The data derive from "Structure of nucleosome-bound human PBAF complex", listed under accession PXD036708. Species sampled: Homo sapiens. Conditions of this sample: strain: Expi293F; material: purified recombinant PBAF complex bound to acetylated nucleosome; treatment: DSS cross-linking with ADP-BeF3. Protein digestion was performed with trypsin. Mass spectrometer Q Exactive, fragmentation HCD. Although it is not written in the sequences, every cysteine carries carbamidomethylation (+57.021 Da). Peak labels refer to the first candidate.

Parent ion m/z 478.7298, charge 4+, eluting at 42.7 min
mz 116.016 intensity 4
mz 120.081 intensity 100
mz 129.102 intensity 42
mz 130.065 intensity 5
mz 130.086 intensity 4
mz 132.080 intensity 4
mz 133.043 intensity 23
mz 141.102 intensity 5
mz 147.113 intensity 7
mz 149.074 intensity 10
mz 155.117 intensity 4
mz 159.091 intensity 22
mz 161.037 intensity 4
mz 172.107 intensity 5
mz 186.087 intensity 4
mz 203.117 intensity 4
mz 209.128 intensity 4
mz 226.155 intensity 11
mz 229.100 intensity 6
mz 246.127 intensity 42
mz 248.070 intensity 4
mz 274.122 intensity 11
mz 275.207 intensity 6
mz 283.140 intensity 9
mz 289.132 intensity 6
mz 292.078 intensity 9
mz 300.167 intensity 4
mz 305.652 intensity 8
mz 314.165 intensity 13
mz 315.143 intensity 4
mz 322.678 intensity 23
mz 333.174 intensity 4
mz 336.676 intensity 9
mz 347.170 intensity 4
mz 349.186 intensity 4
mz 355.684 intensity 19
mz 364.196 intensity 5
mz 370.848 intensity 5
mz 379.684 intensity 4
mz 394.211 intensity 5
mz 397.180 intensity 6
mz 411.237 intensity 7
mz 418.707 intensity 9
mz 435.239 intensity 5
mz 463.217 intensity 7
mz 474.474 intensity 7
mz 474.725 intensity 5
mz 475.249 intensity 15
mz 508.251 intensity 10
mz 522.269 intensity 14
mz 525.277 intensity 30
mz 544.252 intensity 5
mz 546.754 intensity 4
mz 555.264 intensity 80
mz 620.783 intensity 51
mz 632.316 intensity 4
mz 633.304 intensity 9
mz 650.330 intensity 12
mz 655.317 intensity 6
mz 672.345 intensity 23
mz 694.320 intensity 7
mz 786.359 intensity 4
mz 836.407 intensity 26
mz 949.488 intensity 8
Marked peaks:
y1	147.113
y2	275.207
y3	435.239
y4	522.269
y5	650.330
y6	836.407
y6^2+	418.707
y7	949.488
y7^2+	475.249
y8^2+	555.264
y9^2+	620.783
y10^2+	694.320
y10^3+	463.217
b2	226.155
b4	411.237
b5	525.277
b6	672.345
b6^2+	336.676
y1-H2O	129.102
y1-NH3	130.086
y5-H2O	632.316
y5-NH3	633.304
y8-NH3^2+	546.754
b2-NH3	209.128
b4-NH3	394.211
b5-NH3	508.251
b6-NH3	655.317
b7-NH3	786.359
prec-NH3^4+	474.474
int(GQ)	186.087
int(CL-CO)	246.127
int(SC)	248.070
int(CL)	274.122
int(PGQ)	283.140
int(CK)	289.132
int(MC)	292.078
int(WQ)	315.143
int(PGQN)	397.180
int(PGQNF)	544.252
immonium F	120.081
immonium C(cam)	133.043
immonium W	159.091
prec-NH3^4+ 13C	474.725
Sequence: KPGQNFMCLWQSCKK
Match probability: 99%
Formula: C83H130N24O22S3
Theoretical neutral mass: 1910.8954 Da
Mass error: -2.8 ppm
Explained intensity: 82%
Backbone bonds with an ion: 12 of 14
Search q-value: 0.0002
From protein: AT-rich interactive domain-containing protein 2 (ARID2, Q68CP9)
Taxon: Homo sapiens